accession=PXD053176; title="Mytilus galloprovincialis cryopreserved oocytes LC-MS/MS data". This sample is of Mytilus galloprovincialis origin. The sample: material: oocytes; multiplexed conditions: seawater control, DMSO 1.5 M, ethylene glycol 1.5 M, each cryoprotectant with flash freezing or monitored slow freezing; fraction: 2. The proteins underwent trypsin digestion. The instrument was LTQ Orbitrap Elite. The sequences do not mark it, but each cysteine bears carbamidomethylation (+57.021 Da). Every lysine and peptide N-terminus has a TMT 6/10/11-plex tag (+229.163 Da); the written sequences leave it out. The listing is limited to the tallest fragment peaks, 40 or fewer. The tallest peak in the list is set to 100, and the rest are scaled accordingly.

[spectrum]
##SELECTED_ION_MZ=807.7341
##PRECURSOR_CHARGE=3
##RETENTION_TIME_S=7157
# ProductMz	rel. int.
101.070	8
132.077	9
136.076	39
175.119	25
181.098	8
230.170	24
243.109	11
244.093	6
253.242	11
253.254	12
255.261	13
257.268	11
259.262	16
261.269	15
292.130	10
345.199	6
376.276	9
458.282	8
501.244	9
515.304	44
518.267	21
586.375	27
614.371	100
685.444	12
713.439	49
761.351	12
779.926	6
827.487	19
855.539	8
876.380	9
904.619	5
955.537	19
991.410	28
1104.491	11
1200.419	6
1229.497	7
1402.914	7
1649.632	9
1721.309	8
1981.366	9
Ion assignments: b4 at 614.371, b5 at 713.439, b3 at 515.304, immonium Y at 136.076, y8 at 991.410, a4 at 586.375, y1 at 175.119, cleaved tag at 230.170, y4 at 518.267, b7 at 955.537, b6 at 827.487, y6 at 761.351, a5 at 685.444, y9 at 1104.491, internal NQ at 243.109, internal YQ at 292.130, y4-17 at 501.244, y7 at 876.380, immonium Q at 101.070, b2 at 458.282, internal DQ at 244.093, b1 at 345.199
Peptide call: DLGVVNQAYQIDDQDQQSR - very high, 99%
Modified residues: only the fixed ones; Molecular formula: C98[13C]4H162N29[15N]O38; Calculated monoisotopic mass: 2420.1771 Da; Precursor error: +1.4 ppm; Cleavages seen: 13 of 18; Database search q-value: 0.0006; From protein: CUB domain-containing protein (MGAL_10B092182A, A0A8B6GTR9); Protein positions: 683-701